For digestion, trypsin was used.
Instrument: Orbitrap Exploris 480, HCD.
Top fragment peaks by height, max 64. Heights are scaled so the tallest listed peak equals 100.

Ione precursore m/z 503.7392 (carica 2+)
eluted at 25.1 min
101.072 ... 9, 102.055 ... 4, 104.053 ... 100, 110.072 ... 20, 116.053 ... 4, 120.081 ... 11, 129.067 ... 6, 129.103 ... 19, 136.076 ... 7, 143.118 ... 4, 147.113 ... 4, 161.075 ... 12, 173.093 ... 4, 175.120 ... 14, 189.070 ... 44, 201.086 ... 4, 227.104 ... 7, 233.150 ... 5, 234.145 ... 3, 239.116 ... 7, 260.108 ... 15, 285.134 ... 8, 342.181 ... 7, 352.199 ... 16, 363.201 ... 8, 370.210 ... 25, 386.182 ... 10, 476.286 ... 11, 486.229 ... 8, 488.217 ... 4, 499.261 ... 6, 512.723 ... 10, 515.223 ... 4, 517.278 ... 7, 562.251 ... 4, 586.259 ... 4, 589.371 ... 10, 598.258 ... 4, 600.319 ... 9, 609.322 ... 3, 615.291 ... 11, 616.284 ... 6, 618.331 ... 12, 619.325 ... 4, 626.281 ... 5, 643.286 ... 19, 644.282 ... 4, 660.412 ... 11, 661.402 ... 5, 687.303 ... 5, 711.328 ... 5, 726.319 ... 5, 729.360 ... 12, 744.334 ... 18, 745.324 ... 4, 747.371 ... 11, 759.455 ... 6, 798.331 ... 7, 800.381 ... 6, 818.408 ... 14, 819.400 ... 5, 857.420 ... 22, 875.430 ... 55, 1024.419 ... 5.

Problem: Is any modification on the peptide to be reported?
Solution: Nope.

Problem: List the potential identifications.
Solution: MGAETFHTL (high)

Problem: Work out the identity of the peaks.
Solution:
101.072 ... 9 internal GA-CO, 102.055 ... 4 imm E, 104.053 ... 100 imm M, 110.072 ... 20 imm H, 116.053 ... 4 n/a, 120.081 ... 11 imm F, 129.067 ... 6 internal GA, 129.103 ... 19 n/a, 136.076 ... 7 n/a, 143.118 ... 4 n/a, 147.113 ... 4 n/a, 161.075 ... 12 a2, 173.093 ... 4 n/a, 175.120 ... 14 n/a, 189.070 ... 44 b2, 201.086 ... 4 n/a, 227.104 ... 7 n/a, 233.150 ... 5 y2, 234.145 ... 3 n/a, 239.116 ... 7 internal HT, 260.108 ... 15 b3, 285.134 ... 8 internal FH, 342.181 ... 7 n/a, 352.199 ... 16 y3-H2O, 363.201 ... 8 n/a, 370.210 ... 25 y3, 386.182 ... 10 internal TFH, 476.286 ... 11 n/a, 486.229 ... 8 n/a, 488.217 ... 4 n/a, 499.261 ... 6 n/a, 512.723 ... 10 n/a, 515.223 ... 4 n/a, 517.278 ... 7 y4, 562.251 ... 4 n/a, 586.259 ... 4 n/a, 589.371 ... 10 n/a, 598.258 ... 4 n/a, 600.319 ... 9 y5-H2O, 609.322 ... 3 n/a, 615.291 ... 11 n/a, 616.284 ... 6 n/a, 618.331 ... 12 y5, 619.325 ... 4 n/a, 626.281 ... 5 n/a, 643.286 ... 19 n/a, 644.282 ... 4 n/a, 660.412 ... 11 n/a, 661.402 ... 5 n/a, 687.303 ... 5 n/a, 711.328 ... 5 n/a, 726.319 ... 5 n/a, 729.360 ... 12 y6-H2O, 744.334 ... 18 n/a, 745.324 ... 4 n/a, 747.371 ... 11 y6, 759.455 ... 6 n/a, 798.331 ... 7 n/a, 800.381 ... 6 n/a, 818.408 ... 14 y7, 819.400 ... 5 n/a, 857.420 ... 22 y8-H2O, 875.430 ... 55 y8, 1024.419 ... 5 n/a.

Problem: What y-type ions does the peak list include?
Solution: y2, y3, y4, y5, y6, y7 and y8.

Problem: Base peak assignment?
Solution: The peak at m/z 104.053 comes from imm M, that is, the immonium ion of methionine.

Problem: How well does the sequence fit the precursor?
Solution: Calculated m/z: 503.7368; error: +4.8 ppm.

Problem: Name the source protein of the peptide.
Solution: Enolase (eno, A0A4P6HMR9, Solidesulfovibrio carbinolicus), residues 181 to 189.